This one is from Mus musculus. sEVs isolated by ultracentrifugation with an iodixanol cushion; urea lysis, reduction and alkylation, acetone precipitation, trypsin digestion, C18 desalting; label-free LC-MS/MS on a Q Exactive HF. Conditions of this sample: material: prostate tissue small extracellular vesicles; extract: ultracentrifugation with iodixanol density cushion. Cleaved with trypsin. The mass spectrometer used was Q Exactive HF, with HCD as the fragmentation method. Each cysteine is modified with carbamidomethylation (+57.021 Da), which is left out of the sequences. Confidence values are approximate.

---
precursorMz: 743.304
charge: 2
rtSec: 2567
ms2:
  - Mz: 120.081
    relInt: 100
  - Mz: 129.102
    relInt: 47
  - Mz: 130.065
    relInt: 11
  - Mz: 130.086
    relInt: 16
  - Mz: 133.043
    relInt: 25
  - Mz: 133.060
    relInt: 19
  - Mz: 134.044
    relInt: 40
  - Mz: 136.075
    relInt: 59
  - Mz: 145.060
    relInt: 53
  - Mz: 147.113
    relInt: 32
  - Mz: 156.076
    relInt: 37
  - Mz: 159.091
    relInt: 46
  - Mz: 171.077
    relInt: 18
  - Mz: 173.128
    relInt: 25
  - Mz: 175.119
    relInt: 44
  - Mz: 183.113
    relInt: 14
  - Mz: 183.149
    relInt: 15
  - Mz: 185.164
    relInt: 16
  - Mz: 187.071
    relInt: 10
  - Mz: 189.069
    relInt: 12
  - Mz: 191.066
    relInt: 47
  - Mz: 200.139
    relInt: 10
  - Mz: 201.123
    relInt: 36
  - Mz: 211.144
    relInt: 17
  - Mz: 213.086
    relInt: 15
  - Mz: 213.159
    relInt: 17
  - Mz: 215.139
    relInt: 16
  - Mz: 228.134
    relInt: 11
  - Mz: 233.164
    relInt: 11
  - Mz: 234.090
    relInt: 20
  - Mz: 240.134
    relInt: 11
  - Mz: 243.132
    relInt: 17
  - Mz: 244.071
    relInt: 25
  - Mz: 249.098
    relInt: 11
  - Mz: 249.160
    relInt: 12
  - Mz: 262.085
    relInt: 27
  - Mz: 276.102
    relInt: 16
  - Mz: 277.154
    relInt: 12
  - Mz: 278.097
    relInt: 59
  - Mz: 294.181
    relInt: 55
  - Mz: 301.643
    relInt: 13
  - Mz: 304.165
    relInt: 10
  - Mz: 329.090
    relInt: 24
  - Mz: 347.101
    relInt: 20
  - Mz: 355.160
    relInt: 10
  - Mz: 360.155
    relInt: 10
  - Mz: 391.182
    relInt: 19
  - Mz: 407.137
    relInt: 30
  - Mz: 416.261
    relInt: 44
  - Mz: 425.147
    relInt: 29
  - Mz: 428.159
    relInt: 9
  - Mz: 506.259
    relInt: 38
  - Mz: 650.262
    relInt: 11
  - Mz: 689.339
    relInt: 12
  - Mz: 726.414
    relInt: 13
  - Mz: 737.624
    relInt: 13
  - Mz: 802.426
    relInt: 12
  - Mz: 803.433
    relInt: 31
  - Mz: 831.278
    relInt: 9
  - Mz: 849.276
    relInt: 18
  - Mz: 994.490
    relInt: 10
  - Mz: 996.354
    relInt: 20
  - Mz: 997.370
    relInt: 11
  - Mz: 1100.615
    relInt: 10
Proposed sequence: EGCVCDAGFVLSGD
Estimated probability: 99%
Also possible: none found
PTMs: only the fixed ones
Theoretical neutral mass: 1484.5912 Da
Matched intensity: 27%
Neutral mass: 1484.593 Da
Peptide ends: one end was not made by the enzyme
Order not fixed by the main ion series: E1-G2, V4-G8
Matched peaks: imm(F) at 120.081, y3 at 278.097, y2 at 191.066, y1 at 134.044, imm(C(cam)) at 133.043, b3-H2O at 329.090, b9 at 996.354, b3 at 347.101, y4 at 391.182, b8 at 849.276, b2 at 187.071, internal-GFV at 304.165, b4-H2O at 428.159, b8-H2O at 831.278